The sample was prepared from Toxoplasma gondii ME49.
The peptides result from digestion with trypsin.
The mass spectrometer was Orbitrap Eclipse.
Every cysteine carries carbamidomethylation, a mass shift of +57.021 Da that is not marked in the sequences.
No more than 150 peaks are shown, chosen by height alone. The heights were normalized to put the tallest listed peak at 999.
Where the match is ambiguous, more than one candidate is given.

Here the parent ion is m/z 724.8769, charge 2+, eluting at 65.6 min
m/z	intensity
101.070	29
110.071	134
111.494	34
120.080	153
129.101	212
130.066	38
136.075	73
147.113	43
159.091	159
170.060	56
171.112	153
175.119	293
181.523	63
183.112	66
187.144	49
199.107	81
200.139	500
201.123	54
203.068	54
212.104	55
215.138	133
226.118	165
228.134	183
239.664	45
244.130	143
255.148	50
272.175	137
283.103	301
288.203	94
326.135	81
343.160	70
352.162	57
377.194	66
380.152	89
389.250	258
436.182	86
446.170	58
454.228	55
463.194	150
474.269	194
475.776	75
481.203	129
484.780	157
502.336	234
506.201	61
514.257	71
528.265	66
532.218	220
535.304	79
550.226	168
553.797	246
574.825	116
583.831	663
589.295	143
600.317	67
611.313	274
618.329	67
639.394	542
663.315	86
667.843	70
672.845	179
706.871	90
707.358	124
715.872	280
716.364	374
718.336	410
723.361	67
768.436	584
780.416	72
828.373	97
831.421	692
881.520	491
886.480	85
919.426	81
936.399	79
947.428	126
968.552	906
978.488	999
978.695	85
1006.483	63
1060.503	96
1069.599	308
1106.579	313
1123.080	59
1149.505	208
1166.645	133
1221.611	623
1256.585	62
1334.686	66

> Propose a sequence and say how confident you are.
[-17.0265]-QGNPTSLEHLTIR
Est. probability: 99%

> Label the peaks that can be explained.
y8 = 968.552; y10^2 = 583.831; y6 = 768.436; y5 = 639.394; y7 = 881.520; precursor-17^2 = 716.364; y9 = 1069.599; b3 = 283.103; y1 = 175.119; precursor-18^2 = 715.872; y3 = 389.250; y4 = 502.336; b6-18 = 550.226; y8^2 = 484.780; internal-PT-28 = 171.112; b5-18 = 463.194; Imm-H = 110.071; y10 = 1166.645; internal-LT = 215.138; b5 = 481.203; b9 = 947.428; y10-18^2 = 574.825; b10 = 1060.503; y2 = 288.203; b4 = 380.152; b7-18 = 663.315; a9 = 919.426; internal-PT = 199.107; y9^2 = 535.304; y8-18^2 = 475.776; internal-PTSLE = 528.265; internal-SL-18 = 183.112; a4 = 352.162; internal-NP = 212.104; internal-SL = 201.123; internal-LT-28 = 187.144; Imm-Q = 101.070

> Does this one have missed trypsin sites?
Zero missed sites.

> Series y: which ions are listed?
y1, y2, y3, y4, y5, y6, y7, y8, y9 and y10.

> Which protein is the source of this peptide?
Small nuclear ribonucleoprotein Sm D1 (TGME49_267350, A0A125YGA1), residues 49 to 61.